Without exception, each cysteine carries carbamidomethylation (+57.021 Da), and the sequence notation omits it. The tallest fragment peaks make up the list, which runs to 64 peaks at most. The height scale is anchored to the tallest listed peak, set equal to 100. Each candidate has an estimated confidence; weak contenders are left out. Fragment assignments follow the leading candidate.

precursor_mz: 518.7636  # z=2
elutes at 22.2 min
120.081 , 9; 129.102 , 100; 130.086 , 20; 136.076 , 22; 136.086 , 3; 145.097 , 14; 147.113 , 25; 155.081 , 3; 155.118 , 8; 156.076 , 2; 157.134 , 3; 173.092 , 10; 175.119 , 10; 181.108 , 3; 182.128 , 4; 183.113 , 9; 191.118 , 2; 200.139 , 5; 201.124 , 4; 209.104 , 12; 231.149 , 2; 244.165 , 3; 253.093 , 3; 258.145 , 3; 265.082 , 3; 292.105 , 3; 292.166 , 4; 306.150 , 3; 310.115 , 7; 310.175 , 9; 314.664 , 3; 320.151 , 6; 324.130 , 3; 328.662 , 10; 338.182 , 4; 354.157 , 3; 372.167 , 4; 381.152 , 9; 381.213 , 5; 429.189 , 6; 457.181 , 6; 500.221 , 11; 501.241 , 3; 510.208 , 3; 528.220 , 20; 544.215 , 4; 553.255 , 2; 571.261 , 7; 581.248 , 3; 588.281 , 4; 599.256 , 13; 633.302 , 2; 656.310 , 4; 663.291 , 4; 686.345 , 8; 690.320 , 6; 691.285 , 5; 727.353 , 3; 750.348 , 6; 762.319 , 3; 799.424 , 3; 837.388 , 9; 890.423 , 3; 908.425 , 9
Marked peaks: 147.113 -> y1 +K, 310.175 -> y2 +Y, 381.213 -> y3 +A, 633.302 -> y5 +DH, 690.320 -> y6 +G, 837.388 -> y7 +F, 908.425 -> y8 +A, 200.139 -> b2 +KA, 656.310 -> b6, 328.662 -> b6++, 727.353 -> b7 +A, 890.423 -> b8 +Y, 129.102 -> y1-H2O, 130.086 -> y1-NH3, 292.166 -> y2-H2O, 182.128 -> b2-H2O, 183.113 -> b2-NH3, 501.241 -> b5-H2O, 320.151 -> b6-NH3++, 310.115 -> internal GDH, 324.130 -> internal DHA, 372.167 -> internal HAY, 381.152 -> internal GDHA, 457.181 -> internal FGDH, 120.081 -> F immonium, 136.076 -> Y immonium
Candidate: KAFGDHAYK
Estimated confidence: 99%
Mods: none | Chemical formula: C48H69N13O13 | Calculated mass: 1035.5138 Da | Precursor mass error: -1.1 ppm | Explained intensity: 59% | Cleavages seen: 7 of 8 | Observed mass: 1035.513 Da

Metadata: Sample species: Treponema denticola ATCC 35405. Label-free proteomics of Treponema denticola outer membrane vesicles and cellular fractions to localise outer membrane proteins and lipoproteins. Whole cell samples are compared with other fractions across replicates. SDS-PAGE for 6 min, in-gel trypsin digestion, Orbitrap (Q Exactive) LC-MS/MS, label-free quantification with MaxQuant. Sample details: strain: ATCC 35405. The proteins underwent trypsin digestion. The instrument used was Q Exactive.